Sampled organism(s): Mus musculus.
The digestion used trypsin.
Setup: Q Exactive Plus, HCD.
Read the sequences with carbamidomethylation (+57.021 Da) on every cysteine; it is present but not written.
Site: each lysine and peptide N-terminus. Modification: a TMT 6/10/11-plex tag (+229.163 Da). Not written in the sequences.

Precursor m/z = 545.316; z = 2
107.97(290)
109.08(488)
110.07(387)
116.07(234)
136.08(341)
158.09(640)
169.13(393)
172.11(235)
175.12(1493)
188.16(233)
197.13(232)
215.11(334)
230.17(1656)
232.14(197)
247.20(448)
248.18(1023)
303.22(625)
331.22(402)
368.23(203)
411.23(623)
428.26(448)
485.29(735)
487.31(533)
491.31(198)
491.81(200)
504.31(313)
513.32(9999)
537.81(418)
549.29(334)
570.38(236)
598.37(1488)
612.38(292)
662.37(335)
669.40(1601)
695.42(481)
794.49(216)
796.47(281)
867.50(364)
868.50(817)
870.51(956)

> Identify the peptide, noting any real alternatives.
{"TM(ox)ALPVGR": "firm"}

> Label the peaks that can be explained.
y(1) +R (175.12) | y(2) +G (232.14) | y(4) +PV (428.26) | y(6) +AL (612.38) | b(1) +T (331.22) | b(3) +M(ox)A (549.29) | b(4) +L (662.37) | y(1)-NH3 (158.09) | y(2)-NH3 (215.11) | y(4)-NH3 (411.23) | y(7)-CH4SO (695.42) | b(3)-CH4SO (485.29) | b(4)-CH4SO (598.37) | b(6)-CH4SO (794.49) | a(1) (303.22) | p-CH4SO 2+ (513.32) | cleaved tag (230.17)

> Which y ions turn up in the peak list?
y1, y2, y4 and y6.

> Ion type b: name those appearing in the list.
b1, b3 and b4.

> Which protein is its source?
Anaphase-promoting complex subunit 1 (Anapc1, P53995), residues 1077 to 1084.

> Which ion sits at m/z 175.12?
The peak at m/z 175.12 is the ion y(1), which here means the last residue (R), charge 1+.